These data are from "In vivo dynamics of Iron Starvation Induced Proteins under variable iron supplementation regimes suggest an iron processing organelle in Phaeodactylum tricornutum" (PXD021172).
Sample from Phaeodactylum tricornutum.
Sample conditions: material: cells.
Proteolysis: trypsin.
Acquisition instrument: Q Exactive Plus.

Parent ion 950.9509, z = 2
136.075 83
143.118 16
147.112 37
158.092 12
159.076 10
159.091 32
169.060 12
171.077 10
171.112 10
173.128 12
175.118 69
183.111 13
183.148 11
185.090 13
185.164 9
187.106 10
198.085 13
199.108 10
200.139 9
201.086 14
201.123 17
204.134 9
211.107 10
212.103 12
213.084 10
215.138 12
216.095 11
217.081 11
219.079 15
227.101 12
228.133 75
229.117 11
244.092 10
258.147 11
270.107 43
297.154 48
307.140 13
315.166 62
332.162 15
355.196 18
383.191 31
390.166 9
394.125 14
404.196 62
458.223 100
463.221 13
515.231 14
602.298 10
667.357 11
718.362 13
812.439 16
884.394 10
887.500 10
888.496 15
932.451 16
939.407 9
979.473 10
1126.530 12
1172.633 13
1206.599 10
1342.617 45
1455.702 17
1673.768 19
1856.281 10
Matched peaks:
147.112: y_1 +K
307.140: y_2 +C(cam)
404.196: y_3 +P
718.362: y_6 +GKE
979.473: y_8 +FN
1126.530: y_9 +F
1342.617: y_11 +SE
1455.702: y_12 +L
1673.768: y_14 +SM
228.133: b_2 +VQ
315.166: b_3 +S
515.231: y_4-H2O
211.107: b_2-NH3
297.154: b_3-H2O
200.139: a_2
332.162: int. SML
355.196: int. KEP
Peptide: VQSMLSEFFNGKEPC(cam)K (0.99)
Monoisotopic mass: 1899.8859 Da | Precursor error: +0.7 ppm | Bond coverage: 10 of 15 | Source protein: Protein heat shock protein Hsp70 (HSP70A, B7FQ84) | Location: 347-362 | Organism: Phaeodactylum tricornutum